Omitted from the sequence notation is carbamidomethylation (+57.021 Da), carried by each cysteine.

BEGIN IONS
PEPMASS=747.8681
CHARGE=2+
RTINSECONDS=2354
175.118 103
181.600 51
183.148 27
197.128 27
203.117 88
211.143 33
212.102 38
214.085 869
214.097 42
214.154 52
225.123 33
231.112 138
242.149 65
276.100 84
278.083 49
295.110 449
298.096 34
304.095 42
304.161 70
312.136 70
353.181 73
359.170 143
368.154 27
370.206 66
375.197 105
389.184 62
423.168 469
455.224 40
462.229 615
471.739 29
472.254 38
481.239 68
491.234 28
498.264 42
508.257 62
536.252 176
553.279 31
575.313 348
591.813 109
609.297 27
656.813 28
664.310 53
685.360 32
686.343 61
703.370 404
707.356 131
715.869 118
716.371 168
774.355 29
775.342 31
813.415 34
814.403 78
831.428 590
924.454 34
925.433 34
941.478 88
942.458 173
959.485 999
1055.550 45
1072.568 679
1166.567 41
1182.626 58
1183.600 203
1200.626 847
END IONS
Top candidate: FM(+15.99)QLQQQISAER
Estimated confidence: 99%
Precursor mass error: -5.4 ppm
Bond coverage: 10 of 11
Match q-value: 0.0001
Residues the ladder does not order: F1-M2
Annotation: [(175.118, "y(1)"), (214.154, "QL-28 internal"), (231.112, "b(2)-64"), (242.149, "QL internal"), (276.100, "M(+15.99)Q internal"), (295.110, "b(2)"), (304.161, "y(2)"), (359.170, "b(3)-64"), (370.206, "QLQ internal"), (375.197, "y(3)"), (389.184, "M(+15.99)QL internal"), (423.168, "b(3)"), (462.229, "y(4)"), (472.254, "b(4)-64"), (498.264, "QLQQ internal"), (508.257, "a(4)"), (536.252, "b(4)"), (575.313, "y(5)"), (591.813, "y(10)-18^2+"), (664.310, "b(5)"), (685.360, "y(6)-18"), (686.343, "y(6)-17"), (703.370, "y(6)"), (715.869, "precursor-64^2+"), (716.371, "precursor-64^2+ isotope"), (774.355, "b(6)-18"), (775.342, "b(6)-17"), (813.415, "y(7)-18"), (814.403, "y(7)-17"), (831.428, "y(7)"), (941.478, "y(8)-18"), (942.458, "y(8)-17"), (959.485, "y(8)"), (1055.550, "y(9)-17"), (1072.568, "y(9)"), (1182.626, "y(10)-18"), (1183.600, "y(10)-17"), (1200.626, "y(10)")]

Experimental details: Enzyme: trypsin. MS instrument: Orbitrap Fusion Lumos | fragmentation: HCD.